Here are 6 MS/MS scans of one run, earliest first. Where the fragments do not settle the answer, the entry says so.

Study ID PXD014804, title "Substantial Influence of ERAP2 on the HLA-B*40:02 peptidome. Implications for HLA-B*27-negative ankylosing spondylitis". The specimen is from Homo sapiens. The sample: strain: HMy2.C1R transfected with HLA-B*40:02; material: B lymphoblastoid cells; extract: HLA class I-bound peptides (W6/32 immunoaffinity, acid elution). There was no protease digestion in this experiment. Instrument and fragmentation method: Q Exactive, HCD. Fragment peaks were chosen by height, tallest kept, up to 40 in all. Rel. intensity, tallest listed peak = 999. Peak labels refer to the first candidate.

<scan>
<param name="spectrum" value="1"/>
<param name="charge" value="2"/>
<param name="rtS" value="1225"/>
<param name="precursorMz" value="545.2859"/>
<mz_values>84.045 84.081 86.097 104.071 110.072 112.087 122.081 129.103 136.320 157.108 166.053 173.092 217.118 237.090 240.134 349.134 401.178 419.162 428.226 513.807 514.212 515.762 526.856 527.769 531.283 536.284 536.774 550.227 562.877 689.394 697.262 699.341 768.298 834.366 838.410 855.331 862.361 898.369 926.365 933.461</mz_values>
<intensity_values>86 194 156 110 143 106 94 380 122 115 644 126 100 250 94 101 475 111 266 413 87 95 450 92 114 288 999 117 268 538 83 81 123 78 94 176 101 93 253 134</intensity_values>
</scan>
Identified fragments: {"933.461": "y8", "536.284": "parent-H2O++", "536.774": "parent-NH3++", "84.045": "Imm-E-H2O", "84.081": "Imm-K-NH3", "86.097": "Imm-L/I", "112.087": "Imm-R-NH3"}
Rank 1: REGEKSRDL
How sure: 0.40
Competing matches: REDKTERVG (0.15); something unlisted (0.45)
Another sequence also explains some of the peaks.

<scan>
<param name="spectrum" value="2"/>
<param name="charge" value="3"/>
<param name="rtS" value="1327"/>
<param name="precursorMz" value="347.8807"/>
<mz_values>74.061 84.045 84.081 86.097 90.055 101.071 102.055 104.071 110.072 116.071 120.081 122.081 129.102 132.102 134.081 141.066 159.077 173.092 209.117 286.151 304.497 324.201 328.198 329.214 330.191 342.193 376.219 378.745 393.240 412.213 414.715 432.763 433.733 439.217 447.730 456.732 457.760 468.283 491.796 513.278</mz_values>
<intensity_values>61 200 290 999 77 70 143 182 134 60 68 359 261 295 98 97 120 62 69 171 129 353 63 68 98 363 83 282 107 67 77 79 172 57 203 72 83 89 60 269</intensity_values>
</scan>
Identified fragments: {"90.055": "y1", "329.214": "y6++", "378.745": "y7++", "286.151": "b2", "376.219": "b6-NH3++", "432.763": "b7-NH3++", "468.283": "b8-NH3++", "84.045": "Imm-E-H2O", "86.097": "Imm-L/I", "102.055": "Imm-E"}
Rank 1: REVRARLAA
How sure: 0.85
Competing matches: something unlisted (0.15)
Chemical formula: C43H80N18O12
Theoretical neutral mass: 1040.6203 Da
Backbone bonds with an ion: 3 of 8
Residues the ladder does not order: R1-E2, R4-A8

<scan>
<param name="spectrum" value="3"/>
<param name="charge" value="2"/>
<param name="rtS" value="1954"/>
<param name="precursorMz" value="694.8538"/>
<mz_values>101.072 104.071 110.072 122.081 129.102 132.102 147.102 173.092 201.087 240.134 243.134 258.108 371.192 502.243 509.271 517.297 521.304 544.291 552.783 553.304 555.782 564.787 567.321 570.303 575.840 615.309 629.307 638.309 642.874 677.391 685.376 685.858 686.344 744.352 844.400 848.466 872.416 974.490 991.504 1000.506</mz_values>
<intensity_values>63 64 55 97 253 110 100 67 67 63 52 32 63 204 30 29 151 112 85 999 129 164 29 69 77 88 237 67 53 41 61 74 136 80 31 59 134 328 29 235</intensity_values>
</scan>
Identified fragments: {"132.102": "y1", "517.297": "y4", "615.309": "b5", "744.352": "b6", "872.416": "b7", "1000.506": "b8", "564.787": "b9++", "629.307": "b10++", "243.134": "y2-H2O", "371.192": "y3-H2O", "555.782": "b9-H2O++", "686.344": "parent-NH3++", "101.072": "Imm-Q"}
Rank 1: RELSEEQKQEI
How sure: 0.99
Competing matches: none in contention
Chemical formula: C57H97N17O23
Theoretical neutral mass: 1387.6943 Da
Backbone bonds with an ion: 6 of 10
Residues the ladder does not order: R1-E5

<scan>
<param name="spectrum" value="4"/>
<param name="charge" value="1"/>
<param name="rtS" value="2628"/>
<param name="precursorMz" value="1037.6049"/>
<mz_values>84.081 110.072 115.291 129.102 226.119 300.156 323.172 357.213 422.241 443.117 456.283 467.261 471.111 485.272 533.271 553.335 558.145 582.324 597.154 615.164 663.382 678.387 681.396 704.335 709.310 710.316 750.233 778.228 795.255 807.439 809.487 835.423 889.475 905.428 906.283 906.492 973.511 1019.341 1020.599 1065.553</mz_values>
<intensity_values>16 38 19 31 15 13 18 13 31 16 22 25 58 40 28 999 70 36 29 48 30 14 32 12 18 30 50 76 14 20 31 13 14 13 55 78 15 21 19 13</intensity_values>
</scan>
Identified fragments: {"456.283": "y4", "553.335": "y5", "681.396": "y6", "809.487": "y7", "357.213": "b3", "485.272": "b4", "582.324": "b5", "807.439": "b7", "467.261": "b4-H2O", "889.475": "b8-NH3", "226.119": "int. QP", "323.172": "int. QPP", "422.241": "int. PPQV", "84.081": "Imm-K-NH3"}
Rank 1: VEKQPPQVL
How sure: 0.90
Competing matches: none in contention
Chemical formula: C47H80N12O14
Theoretical neutral mass: 1036.5917 Da
Backbone bonds with an ion: 5 of 8
Residues the ladder does not order: V1-E2, P6-Q7, V8-L9

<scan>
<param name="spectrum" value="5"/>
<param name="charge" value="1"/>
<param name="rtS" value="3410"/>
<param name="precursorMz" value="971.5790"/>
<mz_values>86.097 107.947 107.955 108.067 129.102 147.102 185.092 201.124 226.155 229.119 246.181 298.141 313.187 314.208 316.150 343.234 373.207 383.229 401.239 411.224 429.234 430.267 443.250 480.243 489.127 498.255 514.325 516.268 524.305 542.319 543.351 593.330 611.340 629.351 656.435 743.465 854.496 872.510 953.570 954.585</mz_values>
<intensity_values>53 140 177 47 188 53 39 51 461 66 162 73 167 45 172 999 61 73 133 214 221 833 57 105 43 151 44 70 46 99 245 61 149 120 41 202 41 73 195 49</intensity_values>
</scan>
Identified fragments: {"246.181": "y2", "343.234": "y3", "430.267": "y4", "543.351": "y5", "656.435": "y6", "743.465": "y7", "872.510": "y8", "229.119": "b2", "316.150": "b3", "429.234": "b4", "542.319": "b5", "629.351": "b6", "854.496": "b8", "411.224": "b4-H2O", "524.305": "b5-H2O", "611.340": "b6-H2O", "201.124": "a2", "401.239": "a4", "514.325": "a5", "953.570": "parent-H2O", "185.092": "int. SP", "226.155": "int. PK", "313.187": "int. SPK", "314.208": "int. SII", "443.250": "int. ESII", "86.097": "Imm-L/I"}
Rank 1: VESIISPKV
How sure: 0.99
Competing matches: none in contention
Chemical formula: C44H78N10O14
Theoretical neutral mass: 970.5699 Da
Backbone bonds with an ion: 8 of 8
Residues the ladder does not order: none

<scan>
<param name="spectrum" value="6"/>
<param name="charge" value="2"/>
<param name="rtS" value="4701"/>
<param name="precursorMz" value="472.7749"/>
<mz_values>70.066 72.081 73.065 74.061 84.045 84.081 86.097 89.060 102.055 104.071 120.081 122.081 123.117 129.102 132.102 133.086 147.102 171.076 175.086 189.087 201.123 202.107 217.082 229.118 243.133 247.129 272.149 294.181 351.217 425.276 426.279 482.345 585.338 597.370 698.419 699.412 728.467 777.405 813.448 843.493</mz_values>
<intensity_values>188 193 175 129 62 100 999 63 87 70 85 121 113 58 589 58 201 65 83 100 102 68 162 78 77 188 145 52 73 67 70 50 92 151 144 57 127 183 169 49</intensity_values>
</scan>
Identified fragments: {"132.102": "y1", "247.129": "y2", "728.467": "y6", "843.493": "y7", "217.082": "b2", "585.338": "b5", "698.419": "b6", "813.448": "b7", "229.118": "y2-H2O", "597.370": "y5-H2O", "74.061": "a1", "189.087": "a2", "482.345": "int. LRVI", "72.081": "Imm-V", "86.097": "Imm-L/I"}
Rank 1: TDLRVIDL
How sure: 0.95
Competing matches: none in contention
Chemical formula: C41H73N11O14
Theoretical neutral mass: 943.5338 Da
Backbone bonds with an ion: 5 of 7
Residues the ladder does not order: L3-V5